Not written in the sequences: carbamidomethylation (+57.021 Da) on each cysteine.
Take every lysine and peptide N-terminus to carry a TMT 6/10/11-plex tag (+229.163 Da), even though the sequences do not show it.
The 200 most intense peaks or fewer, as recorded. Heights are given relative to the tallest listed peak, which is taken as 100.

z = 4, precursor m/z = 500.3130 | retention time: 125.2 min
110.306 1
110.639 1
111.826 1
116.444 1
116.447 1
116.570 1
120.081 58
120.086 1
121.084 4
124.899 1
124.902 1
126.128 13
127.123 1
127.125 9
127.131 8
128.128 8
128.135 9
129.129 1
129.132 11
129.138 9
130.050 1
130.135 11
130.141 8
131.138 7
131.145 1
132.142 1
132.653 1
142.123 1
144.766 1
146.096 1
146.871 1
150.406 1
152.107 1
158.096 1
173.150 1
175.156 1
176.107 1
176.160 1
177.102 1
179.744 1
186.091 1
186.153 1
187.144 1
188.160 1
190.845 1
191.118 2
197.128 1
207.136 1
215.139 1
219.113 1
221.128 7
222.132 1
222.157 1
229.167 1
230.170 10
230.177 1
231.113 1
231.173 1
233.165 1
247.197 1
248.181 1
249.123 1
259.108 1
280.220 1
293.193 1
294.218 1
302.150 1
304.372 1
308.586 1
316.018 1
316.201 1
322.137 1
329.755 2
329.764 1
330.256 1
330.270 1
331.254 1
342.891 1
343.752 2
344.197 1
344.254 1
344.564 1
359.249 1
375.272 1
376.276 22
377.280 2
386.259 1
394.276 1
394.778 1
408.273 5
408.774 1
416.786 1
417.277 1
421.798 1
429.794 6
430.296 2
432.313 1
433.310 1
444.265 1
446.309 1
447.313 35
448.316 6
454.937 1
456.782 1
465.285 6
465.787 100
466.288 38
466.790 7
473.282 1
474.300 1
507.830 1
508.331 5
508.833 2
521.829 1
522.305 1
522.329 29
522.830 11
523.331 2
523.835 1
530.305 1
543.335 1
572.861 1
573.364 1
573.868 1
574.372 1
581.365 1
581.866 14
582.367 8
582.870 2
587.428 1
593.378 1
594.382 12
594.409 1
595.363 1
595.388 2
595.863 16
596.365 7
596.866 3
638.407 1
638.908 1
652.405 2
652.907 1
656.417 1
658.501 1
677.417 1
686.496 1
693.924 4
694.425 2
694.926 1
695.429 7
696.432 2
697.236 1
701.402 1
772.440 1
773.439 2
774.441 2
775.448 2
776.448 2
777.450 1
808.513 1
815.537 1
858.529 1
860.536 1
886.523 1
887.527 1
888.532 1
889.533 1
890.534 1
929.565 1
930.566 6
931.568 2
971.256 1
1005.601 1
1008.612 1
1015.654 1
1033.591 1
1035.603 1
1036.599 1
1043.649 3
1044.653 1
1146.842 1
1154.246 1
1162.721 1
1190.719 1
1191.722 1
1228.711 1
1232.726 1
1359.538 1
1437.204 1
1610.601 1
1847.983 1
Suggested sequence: KVEDLFLTFAK (secure, 99%)
Modified residues: only the fixed ones
Elemental formula: C87[13C]12H159N16[15N]3O23
Theoretical neutral mass: 1997.2170 Da
Precursor mass error: +3.0 ppm
Share of listed intensity explained: 83%
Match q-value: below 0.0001
From protein: Spectrin alpha chain, non-erythrocytic 1 (SPTAN1, Q13813)
Protein positions: 2088-2098
Protein's organism: Homo sapiens
Observed mass: 1997.223 Da
Annotation:
120.081 F immonium
121.084 F immonium M+1
126.128 reporter ion
127.123 reporter ion
127.125 reporter ion
127.131 reporter ion
128.128 reporter ion
128.135 reporter ion
129.129 reporter ion
129.132 reporter ion
129.138 reporter ion
130.135 reporter ion
130.141 reporter ion
131.138 reporter ion
131.145 reporter ion
132.142 reporter ion M+1
187.144 int(LT-CO)
191.118 int(FA-CO)
197.128 int(LT-H2O)
215.139 int(LT)
219.113 int(FA)
221.128 int(TF-CO)
222.132 int(TF-CO) M+1
230.170 cleaved tag
231.113 int(TF-H2O)
231.173 cleaved tag M+1
249.123 int(TF)
294.218 b1++
343.752 b2++
344.254 b2++ M+1
359.249 y1-NH3
376.276 y1
377.280 y1 M+1
408.273 b3++
408.774 b3++ M+1
447.313 y2
448.316 y2 M+1
456.782 b4-H2O++
465.787 b4++
466.288 b4++ M+1
466.790 b4++ M+2
522.329 b5++
522.830 b5++ M+1
523.331 b5++ M+2
523.835 b5++ M+3
587.428 b1
594.382 y3
595.388 y3 M+1
595.863 b6++
596.365 b6++ M+1
596.866 b6++ M+2
652.405 b7++
652.907 b7++ M+1
658.501 a2
677.417 y4-H2O
686.496 b2
693.924 b8-H2O++
694.425 b8-H2O++ M+1
694.926 b8-H2O++ M+2
695.429 y4
696.432 y4 M+1
808.513 y5
815.537 b3
930.566 b4
931.568 b4 M+1
1015.654 a5
1043.649 b5
1044.653 b5 M+1
1162.721 a6
1190.719 b6
1191.722 b6 M+1

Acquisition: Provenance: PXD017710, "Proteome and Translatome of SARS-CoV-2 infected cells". Organism of origin: Homo sapiens. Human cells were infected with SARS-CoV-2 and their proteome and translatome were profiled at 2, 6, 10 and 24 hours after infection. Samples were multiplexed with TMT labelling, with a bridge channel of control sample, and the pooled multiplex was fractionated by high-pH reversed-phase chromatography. Sample conditions: run type: fraction series; material: cells; fraction: 7. Protein cleavage by trypsin. MS2 spectra: HCD, acquired on Q Exactive HF.